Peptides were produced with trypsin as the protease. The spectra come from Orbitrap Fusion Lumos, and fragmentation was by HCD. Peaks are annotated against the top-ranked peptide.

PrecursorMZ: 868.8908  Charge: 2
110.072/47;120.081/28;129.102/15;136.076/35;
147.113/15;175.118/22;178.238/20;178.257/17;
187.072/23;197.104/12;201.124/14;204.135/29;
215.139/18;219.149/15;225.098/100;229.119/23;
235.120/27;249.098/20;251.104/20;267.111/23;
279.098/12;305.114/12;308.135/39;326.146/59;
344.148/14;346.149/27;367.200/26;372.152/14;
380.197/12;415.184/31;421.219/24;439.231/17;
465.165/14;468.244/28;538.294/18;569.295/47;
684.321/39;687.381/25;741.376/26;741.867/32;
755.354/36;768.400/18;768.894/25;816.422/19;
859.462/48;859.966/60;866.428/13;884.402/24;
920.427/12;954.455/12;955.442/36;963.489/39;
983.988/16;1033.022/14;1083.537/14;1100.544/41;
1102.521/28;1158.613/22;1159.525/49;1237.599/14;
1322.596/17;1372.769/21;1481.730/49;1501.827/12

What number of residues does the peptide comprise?
The peptide is 16 residues long.

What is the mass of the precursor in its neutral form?
From (m/z − 1.00728) × 2 we get 1735.767 Da.

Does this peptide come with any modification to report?
Yes. To report: deamidation on N11.

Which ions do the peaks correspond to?
147.11 is y(1), 204.14 is y(2), 367.20 is y(3), 468.24 is y(4), 569.30 is y(5), 684.32 is y(6), 755.35 is y(7), 884.40 is y(8), 955.44 is y(9), 1102.52 is y(10), 1159.53 is y(11), 1322.60 is y(12), 187.07 is b(2), 415.18 is b(4), 129.10 is y(1)-H2O, 344.15 is int DID, 120.08 is imm F, 136.08 is imm Y

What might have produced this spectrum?
ADIDYGFAEAN[Deamidated]TTYGK (99%)

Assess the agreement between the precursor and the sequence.
The calculated value is m/z 868.8861, and the resulting error is +5.4 ppm.

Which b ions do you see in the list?
b2 and b4.

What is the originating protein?
Small ribosomal subunit protein uS3 (rpsC, Q2RFQ3), residues 179 to 194.